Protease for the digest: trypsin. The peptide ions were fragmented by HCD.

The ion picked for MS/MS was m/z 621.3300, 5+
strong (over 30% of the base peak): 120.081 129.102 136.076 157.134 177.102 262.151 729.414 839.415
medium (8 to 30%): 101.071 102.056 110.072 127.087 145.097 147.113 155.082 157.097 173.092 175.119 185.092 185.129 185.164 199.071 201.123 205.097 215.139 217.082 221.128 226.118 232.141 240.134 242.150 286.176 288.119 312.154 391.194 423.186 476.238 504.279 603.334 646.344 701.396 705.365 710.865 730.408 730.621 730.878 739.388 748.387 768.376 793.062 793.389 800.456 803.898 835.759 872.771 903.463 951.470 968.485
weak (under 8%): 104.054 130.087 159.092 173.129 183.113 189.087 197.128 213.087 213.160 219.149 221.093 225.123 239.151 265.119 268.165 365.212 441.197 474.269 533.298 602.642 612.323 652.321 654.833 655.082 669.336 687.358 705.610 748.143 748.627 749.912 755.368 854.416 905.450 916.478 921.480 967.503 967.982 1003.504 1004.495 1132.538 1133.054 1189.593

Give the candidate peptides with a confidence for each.
LATALQKLEEAEKAADESERGMKVIESR
ID confidence: 0.99

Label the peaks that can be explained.
y1 175.119, y2 262.151, y3 391.194, y4 504.279, y11²⁺ 646.344, y12²⁺ 710.865, y13²⁺ 768.376, y14²⁺ 803.898, y15²⁺ 839.415, y16²⁺ 903.463, y16³⁺ 602.642, y17²⁺ 967.982, y18²⁺ 1003.504, y18³⁺ 669.336, y20²⁺ 1132.538, y20³⁺ 755.368, y21³⁺ 793.062, y22³⁺ 835.759, b2 185.129, b3 286.176, b3-H2O 268.165, a2 157.134, imm(Q) 101.071, imm(E) 102.056, imm(M) 104.054, y17²⁺ isotope 968.485